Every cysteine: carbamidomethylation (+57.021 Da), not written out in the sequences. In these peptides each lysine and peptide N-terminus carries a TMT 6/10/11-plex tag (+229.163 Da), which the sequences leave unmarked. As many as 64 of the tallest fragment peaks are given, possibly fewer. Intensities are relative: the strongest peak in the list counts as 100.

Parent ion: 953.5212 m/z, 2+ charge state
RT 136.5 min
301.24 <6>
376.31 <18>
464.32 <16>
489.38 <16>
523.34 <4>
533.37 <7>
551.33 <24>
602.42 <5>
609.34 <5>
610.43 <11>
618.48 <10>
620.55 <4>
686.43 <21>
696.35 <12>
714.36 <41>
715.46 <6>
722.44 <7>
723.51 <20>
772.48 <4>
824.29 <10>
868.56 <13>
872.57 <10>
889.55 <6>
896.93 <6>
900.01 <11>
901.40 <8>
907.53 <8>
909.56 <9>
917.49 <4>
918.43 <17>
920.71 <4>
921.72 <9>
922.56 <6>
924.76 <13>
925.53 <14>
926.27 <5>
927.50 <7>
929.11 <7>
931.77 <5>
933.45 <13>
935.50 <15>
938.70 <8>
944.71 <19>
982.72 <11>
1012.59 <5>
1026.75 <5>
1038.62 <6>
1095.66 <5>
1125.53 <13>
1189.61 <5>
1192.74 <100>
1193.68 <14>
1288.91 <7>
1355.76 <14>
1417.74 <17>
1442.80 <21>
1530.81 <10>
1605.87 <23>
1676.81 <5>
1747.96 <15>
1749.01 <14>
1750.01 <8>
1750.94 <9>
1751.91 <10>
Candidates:
  AYSYPLNSYELK [99%]
Error: -0.6 ppm
Bond coverage: 11 of 11
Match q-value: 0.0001
Stretches of unproven order: none
Annotation: b1+ 301.24, y1+ 376.31, b2+ 464.32, y2+ 489.38, a3+ 523.34, b3-H2O+ 533.37, b3+ 551.33, y3+ 618.48, a4+ 686.43, b4-H2O+ 696.35, b4+ 714.36, b4+ M+1 715.46, y5+ 868.56, b6-NH3+ 907.53, precursor-H2O++ 944.71, y6+ 982.72, b7+ 1038.62, y7+ 1095.66, b8+ 1125.53, y8+ 1192.74, y8+ M+1 1193.68, y9+ 1355.76, b10+ 1417.74, y10+ 1442.80, b11+ 1530.81, y11+ 1605.87

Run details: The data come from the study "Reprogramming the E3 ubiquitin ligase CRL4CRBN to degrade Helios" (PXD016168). Species: Homo sapiens. Experimental condition: run type: fraction series; strain: Jurkat; material: cells; health: T-cell acute lymphoblastic leukemia cell line; time: 4 hours; tmt channels: vehicle (DMSO) x3, ALV1 1 µM, ALV2 1 µM; fraction: 21. Cleaved with trypsin. The mass spectrometer used was Orbitrap Fusion Lumos, with CID as the fragmentation method. MS2 resolution: low (0.5 m/z tolerance).